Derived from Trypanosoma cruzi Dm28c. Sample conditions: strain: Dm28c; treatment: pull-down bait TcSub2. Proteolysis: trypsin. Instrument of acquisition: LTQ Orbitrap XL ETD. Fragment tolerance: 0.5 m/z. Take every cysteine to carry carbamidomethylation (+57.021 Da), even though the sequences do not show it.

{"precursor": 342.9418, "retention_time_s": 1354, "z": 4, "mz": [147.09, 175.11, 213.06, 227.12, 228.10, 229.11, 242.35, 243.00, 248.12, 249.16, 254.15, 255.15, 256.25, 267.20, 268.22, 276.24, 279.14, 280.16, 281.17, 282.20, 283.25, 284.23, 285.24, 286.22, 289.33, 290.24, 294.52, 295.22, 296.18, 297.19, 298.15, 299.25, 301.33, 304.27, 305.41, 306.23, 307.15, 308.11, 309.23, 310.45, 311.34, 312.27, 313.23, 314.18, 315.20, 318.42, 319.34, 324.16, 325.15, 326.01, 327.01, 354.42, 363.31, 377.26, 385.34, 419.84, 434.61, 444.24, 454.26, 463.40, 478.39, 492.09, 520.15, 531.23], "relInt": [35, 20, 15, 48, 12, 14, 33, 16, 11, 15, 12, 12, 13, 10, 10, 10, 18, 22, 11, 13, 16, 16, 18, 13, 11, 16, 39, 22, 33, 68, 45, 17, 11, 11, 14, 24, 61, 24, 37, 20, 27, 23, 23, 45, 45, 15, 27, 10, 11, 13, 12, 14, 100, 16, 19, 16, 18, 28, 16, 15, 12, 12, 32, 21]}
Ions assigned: y1 +R = 175.11, y6²⁺ = 363.31, y2-H2O = 313.23, y8³⁺ or b9³⁺ = 309.23, y7²⁺ or b8²⁺ = 419.84, y3 or b4 = 444.24, y8²⁺ or b9²⁺ = 463.40, b5 or y4 = 531.23
ID: RTADSLHGSLRR
Assignment confidence: confident, 99%
Modifications: none; Chemical formula: C55H97N23O18; Calculated mass: 1367.7382 Da; Matched intensity: 18%; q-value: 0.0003; Source protein: Probable eukaryotic initiation factor 4A (TCDM_08197, V5AST3); Residues: 326-337; Observed mass: 1367.738 Da; Stretches of unproven order: R1-L6, H7-R11